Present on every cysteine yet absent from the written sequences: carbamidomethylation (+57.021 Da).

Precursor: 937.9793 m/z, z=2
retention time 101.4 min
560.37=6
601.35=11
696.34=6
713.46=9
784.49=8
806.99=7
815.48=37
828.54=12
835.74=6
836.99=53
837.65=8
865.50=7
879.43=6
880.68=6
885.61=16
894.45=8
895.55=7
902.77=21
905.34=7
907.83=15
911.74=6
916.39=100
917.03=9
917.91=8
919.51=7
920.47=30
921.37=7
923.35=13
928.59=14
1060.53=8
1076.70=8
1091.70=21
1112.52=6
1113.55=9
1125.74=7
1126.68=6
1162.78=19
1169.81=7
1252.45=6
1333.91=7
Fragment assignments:
y14(2+): 836.99
y7: 815.48
y9: 1091.70
y10: 1162.78
y15-H2O(2+): 885.61
y8: 928.59
y5: 601.35
b6: 713.46
b7: 784.49
b9: 1060.53
y15(2+): 894.45
a8: 919.51
y11: 1333.91
b6-NH3: 696.34
Proposed sequence: SDPNQK(carb)AYITLLDEPK
Confidence: fairly high, 85%
Other contenders: nothing close
Monoisotopic mass: 1873.9422 Da; Mass error: +1.0 ppm; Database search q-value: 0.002; Protein match: Tryptophan--tRNA ligase (trpS, P21656); Measured neutral mass: 1873.944 Da

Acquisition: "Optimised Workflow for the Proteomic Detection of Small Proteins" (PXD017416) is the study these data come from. The analysed material came from Bacillus subtilis subsp. subtilis str. 168. Sample details: strain: 168 trp+; material: cells; extract: Lys-C digest; method: LTQ Orbitrap Elite, CID. Fragmentation used: CID. Fragment tolerance: 0.5 m/z.